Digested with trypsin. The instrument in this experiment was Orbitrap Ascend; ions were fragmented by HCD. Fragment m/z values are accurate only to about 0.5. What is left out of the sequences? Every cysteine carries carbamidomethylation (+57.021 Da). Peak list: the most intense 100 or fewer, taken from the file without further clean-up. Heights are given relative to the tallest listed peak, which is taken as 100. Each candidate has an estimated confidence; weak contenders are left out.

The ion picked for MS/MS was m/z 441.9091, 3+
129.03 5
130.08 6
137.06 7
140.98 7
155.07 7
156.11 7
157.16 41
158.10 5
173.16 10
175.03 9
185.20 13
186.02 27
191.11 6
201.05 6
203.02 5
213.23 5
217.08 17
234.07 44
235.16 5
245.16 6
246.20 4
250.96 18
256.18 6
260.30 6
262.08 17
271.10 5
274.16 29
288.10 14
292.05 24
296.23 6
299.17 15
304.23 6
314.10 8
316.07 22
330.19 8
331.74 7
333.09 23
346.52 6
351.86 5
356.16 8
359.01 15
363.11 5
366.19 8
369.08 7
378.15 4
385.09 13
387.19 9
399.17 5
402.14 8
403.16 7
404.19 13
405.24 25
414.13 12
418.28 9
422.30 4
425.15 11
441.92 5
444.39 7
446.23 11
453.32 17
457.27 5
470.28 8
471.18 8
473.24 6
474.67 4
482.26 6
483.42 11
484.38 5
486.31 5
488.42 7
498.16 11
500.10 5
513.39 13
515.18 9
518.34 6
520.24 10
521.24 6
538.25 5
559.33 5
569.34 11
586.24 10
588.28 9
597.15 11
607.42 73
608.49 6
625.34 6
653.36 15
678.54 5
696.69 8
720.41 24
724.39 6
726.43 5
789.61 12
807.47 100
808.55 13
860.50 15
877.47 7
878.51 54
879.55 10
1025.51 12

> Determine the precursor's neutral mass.
1322.705 Da, which is the difference m/z − 1.00728 multiplied by 3.

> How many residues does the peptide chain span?
12 residues.

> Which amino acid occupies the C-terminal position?
Lysine, symbol K.

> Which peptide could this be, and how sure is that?
LANFASLSDLHK[+8.0142] 0.99

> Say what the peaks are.
y1+ 155.07, a2+ 157.16, b2+ 185.20, y2-H2O+ 274.16, y2+ 292.05, b3+ 299.17, y7++ 404.19, y3+ 405.24, a4+ 418.28, b4+ 446.23, y9++ 513.39, y4+ 520.24, y5+ 607.42, y5+ iso1 608.49, y6+ 720.41, y7+ 807.47, y7+ iso1 808.55, y8-H2O+ 860.50, y8+ 878.51, y8+ iso1 879.55, y9+ 1025.51